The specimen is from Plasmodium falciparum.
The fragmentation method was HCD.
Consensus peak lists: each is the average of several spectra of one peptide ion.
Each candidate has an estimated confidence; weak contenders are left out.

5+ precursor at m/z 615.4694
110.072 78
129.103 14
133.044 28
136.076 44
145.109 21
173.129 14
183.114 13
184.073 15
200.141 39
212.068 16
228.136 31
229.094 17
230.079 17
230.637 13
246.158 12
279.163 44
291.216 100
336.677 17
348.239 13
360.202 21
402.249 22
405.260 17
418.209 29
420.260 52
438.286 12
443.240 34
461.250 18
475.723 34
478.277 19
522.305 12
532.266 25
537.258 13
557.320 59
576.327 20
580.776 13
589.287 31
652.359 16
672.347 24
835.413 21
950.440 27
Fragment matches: 291.22 y1 +K[+144.1021]; 420.26 y2 +E; 557.32 y3 +H; 279.16 y3²⁺; 672.35 y4 +D; 336.68 y4²⁺; 835.41 y5 +Y; 418.21 y5²⁺; 950.44 y6 +D; 475.72 y6²⁺; 532.27 y7²⁺ +L; 589.29 y8²⁺ +N; 246.16 b1 +[+144.1021]-T; 360.20 b2 +N; 461.25 b3 +T; 402.25 y2-H2O; 580.78 y8-NH3²⁺; 443.24 b3-H2O; 200.14 int(IN-CO); 228.14 int(IN); 229.09 int(NN); 230.08 int(ND); 110.07 imm(H); 133.04 imm(C(cam)); 136.08 imm(Y); 145.11 cleaved tag
Best hit: [+144.1021]-TNTC[+57.0215]NNNDHHNDDSINLDYDHEK[+144.1021]
Match confidence: 99%
Theoretical neutral mass: 3072.3108 Da
Explained intensity: 81%
Order taken from the database: C4-I15